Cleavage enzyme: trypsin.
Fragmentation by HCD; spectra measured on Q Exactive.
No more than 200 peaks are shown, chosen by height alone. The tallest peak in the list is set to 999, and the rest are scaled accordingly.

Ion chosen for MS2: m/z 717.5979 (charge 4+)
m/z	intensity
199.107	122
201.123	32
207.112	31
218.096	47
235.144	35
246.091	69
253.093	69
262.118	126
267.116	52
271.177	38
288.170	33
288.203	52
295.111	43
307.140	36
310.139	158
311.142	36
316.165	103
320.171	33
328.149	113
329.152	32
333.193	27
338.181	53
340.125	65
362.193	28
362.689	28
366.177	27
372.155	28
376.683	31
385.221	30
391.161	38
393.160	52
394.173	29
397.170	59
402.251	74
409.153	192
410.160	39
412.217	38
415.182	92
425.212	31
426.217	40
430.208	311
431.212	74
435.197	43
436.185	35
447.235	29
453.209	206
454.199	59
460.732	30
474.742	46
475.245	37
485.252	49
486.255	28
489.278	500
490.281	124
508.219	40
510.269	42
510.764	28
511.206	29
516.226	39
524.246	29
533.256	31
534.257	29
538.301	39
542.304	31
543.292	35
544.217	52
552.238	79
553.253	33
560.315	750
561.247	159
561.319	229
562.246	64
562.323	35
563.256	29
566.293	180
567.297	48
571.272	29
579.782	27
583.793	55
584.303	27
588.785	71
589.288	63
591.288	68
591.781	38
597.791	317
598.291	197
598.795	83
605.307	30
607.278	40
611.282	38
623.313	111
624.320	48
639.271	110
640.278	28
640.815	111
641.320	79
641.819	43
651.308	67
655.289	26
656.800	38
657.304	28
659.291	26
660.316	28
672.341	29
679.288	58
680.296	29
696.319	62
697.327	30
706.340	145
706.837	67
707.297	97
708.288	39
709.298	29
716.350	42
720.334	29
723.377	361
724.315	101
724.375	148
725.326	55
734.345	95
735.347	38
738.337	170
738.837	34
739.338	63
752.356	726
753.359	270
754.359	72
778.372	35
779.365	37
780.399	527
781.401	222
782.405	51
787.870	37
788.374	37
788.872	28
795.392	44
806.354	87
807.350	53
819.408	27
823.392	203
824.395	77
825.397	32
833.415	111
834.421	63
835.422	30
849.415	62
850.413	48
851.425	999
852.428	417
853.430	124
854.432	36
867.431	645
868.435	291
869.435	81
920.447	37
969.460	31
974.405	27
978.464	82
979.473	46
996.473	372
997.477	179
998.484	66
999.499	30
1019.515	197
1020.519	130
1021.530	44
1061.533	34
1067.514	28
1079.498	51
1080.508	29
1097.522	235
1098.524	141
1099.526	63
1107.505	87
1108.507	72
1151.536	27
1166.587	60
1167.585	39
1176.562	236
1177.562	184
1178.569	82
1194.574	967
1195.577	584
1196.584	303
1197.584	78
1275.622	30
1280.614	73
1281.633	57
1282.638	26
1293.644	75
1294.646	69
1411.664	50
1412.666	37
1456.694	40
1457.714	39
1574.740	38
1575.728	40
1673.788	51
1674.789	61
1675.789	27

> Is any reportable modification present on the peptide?
None.

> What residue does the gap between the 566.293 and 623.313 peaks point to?
A gap of 57.020 fits glycine (G), residue mass 57.021.

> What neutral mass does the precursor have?
Take the m/z, subtract 1.00728, multiply what remains by 4, and you get 2866.362 Da.

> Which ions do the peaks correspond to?
y2 +LR 288.203, y4 +SN 489.278, y5 +A 560.315, y6 +Y 723.377, y6^2 362.193, y7 +G 780.399, y8 +S 867.431, y9 +E 996.473, y10 +T 1097.522, y11 +P 1194.574, y11^2 597.791, y12 +V 1293.644, y13 +Y 1456.694, y21^2 1151.536, b2 +LS 201.123, b3 +H 338.181, b4 +D 453.209, b5 +L 566.293, b6 +G 623.313, b7 +E 752.356, b7^2 376.683, b8 +V 851.425, b8^2 426.217, b9^2 +P 474.742, b10 +A 1019.515, b11 +F 1166.587, b11^2 583.793, b12 +N 1280.614, b12^2 640.815, b13 +M 1411.664, b13^2 706.340, b14 +Y 1574.740, b14^2 787.870, b15 +V 1673.788, y2-NH3 271.177, y3-NH3 385.221, y5-H2O 542.304, y5-NH3 543.292, y8-H2O 849.415, y8-H2O^2 425.212, y9-H2O 978.464, y11-H2O 1176.562, y11-H2O^2 588.785, y12-H2O 1275.622, b3-H2O 320.171, b4-H2O 435.197, b6-H2O 605.307, b7-H2O 734.345, b8-H2O 833.415, a5 538.301, int. PT 199.107, int. NM-CO 218.096, int. NM 246.091, int. HD 253.093, int. FN 262.118, int. MY-CO 267.116, int. MY 295.111, int. PTE-H2O 310.139, int. PAF 316.165, int. PTE 328.149, int. SHD 340.125, int. HDL 366.177, int. FNM 393.160, int. NMY 409.153, int. DLGE 415.182, int. PAFN 430.208, int. YASN 436.185, int. NMYV 508.219, int. PAFNM 561.247, int. PAFNMY 724.315, int. PTE-H2O+i 311.142, int. PTE+i 329.152, int. NMY+i 410.160, int. PAFN+i 431.212, b9^2+i 475.245, y4+i 490.281, y5+i 561.319, int. PAFNM+i 562.246, y5+2i 562.323, b5+i 567.297, y11-H2O^2+i 589.288, y11^2+i 598.291, y11^2+2i 598.795, b6+i 624.320, b12^2+i 641.320, b12^2+2i 641.819, b13^2+i 706.837, y6+i 724.375, b7-H2O+i 735.347, b7+i 753.359, b7+2i 754.359, y7+i 781.401, y7+2i 782.405, b14^2+i 788.374, b14^2+2i 788.872, b8-H2O+i 834.421, b8-H2O+2i 835.422, y8-H2O+i 850.413, b8+i 852.428, b8+2i 853.430, b8+3i 854.432, y8+i 868.435, y8+2i 869.435, y9-H2O+i 979.473, y9+i 997.477, y9+2i 998.484, b10+i 1020.519, b10+2i 1021.530, y10+i 1098.524, y10+2i 1099.526, b11+i 1167.585, y11-H2O+i 1177.562, y11-H2O+2i 1178.569, y11+i 1195.577, y11+2i 1196.584, y11+3i 1197.584, y12+i 1294.646, b13+i 1412.666, b15+i 1674.789, b15+2i 1675.789

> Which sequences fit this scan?
#1 LSHDLGEVPAFNMYVPTESGYASNLR: 0.99

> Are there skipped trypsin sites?
None.